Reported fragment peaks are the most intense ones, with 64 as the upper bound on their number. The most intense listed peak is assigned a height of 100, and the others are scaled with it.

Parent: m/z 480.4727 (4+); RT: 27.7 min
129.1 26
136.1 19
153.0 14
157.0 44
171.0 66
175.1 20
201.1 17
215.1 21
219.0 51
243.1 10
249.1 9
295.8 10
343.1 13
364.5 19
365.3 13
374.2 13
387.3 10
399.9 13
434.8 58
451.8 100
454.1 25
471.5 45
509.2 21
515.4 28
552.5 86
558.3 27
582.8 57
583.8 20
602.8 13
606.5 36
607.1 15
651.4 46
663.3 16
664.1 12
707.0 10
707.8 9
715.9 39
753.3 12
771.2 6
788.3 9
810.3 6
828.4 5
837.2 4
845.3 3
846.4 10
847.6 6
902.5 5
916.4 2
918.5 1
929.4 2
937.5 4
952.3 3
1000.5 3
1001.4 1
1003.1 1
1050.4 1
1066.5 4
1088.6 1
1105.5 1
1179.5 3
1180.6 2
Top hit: DMELEHFDERDKAQR [almost certain]
Molecular formula: C79H123N25O29S
Bonds covered: 8 of 14
Source protein: Serine/threonine-protein kinase DCLK1 (Dclk1, Q9JLM8)
Protein positions: 6-20
Protein's organism: Mus musculus
Order not fixed by the main ion series: D1-M2, F7-E9, R10-K12, A13-Q14
Peak assignments:
129.1 26 n/a
136.1 19 n/a
153.0 14 n/a
157.0 44 y1-H2O
171.0 66 n/a
175.1 20 y1
201.1 17 n/a
215.1 21 n/a
219.0 51 a2
243.1 10 n/a
249.1 9 n/a
295.8 10 n/a
343.1 13 n/a
364.5 19 n/a
365.3 13 n/a
374.2 13 y3
387.3 10 y6++
399.9 13 n/a
434.8 58 y10+++
451.8 100 y7++ or b7++
454.1 25 n/a
471.5 45 n/a
509.2 21 b8++ or y8++
515.4 28 y12+++
552.5 86 n/a
558.3 27 y13+++
582.8 57 y9++
583.8 20 n/a
602.8 13 n/a
606.5 36 n/a
607.1 15 n/a
651.4 46 y10++
663.3 16 n/a
664.1 12 n/a
707.0 10 y11-H2O++
707.8 9 n/a
715.9 39 y11++
753.3 12 n/a
771.2 6 n/a
788.3 9 n/a
810.3 6 n/a
828.4 5 n/a
837.2 4 y13++
845.3 3 n/a
846.4 10 n/a
847.6 6 n/a
902.5 5 n/a
916.4 2 n/a
918.5 1 n/a
929.4 2 n/a
937.5 4 n/a
952.3 3 n/a
1000.5 3 y8-NH3
1001.4 1 y8-NH3 isotope
1003.1 1 n/a
1050.4 1 n/a
1066.5 4 n/a
1088.6 1 n/a
1105.5 1 n/a
1179.5 3 n/a
1180.6 2 n/a

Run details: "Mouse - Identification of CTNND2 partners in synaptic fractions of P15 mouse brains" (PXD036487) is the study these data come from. The sample material stems from Mus musculus. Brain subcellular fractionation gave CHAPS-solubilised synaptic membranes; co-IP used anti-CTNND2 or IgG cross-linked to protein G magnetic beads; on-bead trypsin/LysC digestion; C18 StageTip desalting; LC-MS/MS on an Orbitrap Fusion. Experimental condition: strain: Swiss; material: brain synaptic membrane fraction; time: postnatal day 15. The proteins were cleaved with trypsin. Note that the data were acquired on Orbitrap Fusion with HCD fragmentation. MS2 resolution: low (0.5 m/z tolerance).